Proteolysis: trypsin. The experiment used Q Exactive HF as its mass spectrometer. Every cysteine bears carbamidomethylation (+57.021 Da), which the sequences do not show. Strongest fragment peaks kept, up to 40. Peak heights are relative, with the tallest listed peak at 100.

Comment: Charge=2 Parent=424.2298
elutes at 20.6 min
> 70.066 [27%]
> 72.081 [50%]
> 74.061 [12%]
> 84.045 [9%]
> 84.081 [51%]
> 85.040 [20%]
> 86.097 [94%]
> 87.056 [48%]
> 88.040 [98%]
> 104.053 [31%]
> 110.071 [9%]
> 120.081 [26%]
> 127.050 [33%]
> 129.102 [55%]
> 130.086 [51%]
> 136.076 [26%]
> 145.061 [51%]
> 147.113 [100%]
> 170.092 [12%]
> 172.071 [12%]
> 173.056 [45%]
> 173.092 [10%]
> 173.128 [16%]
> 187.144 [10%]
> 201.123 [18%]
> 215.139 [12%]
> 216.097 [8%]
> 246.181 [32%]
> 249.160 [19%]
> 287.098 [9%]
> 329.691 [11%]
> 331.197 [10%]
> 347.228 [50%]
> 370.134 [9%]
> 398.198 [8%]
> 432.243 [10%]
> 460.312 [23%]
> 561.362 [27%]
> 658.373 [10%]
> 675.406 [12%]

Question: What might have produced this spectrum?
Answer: {"DGNTLTVK": "99%"}

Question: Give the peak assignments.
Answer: 147.113 is y1, 246.181 is y2, 347.228 is y3, 460.312 is y4, 561.362 is y5, 675.406 is y6, 173.056 is b2, 287.098 is b3, 129.102 is y1-H2O, 130.086 is y1-NH3, 658.373 is y6-NH3, 329.691 is y6-NH3²⁺, 370.134 is b4-H2O, 88.040 is a1, 145.061 is a2, 172.071 is int GN, 173.128 is int TV-CO, 187.144 is int TL-CO, 201.123 is int TV, 215.139 is int TL, 216.097 is int NT, 72.081 is immonium V, 74.061 is immonium T, 84.081 is immonium K-NH3, 86.097 is immonium L/I, 87.056 is immonium N

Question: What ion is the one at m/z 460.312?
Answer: What appears at m/z 460.312 is y4, namely the last 4 residues (LTVK), charge 1+.

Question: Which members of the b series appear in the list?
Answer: b2 and b3.

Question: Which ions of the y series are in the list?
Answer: y1, y2, y3, y4, y5 and y6.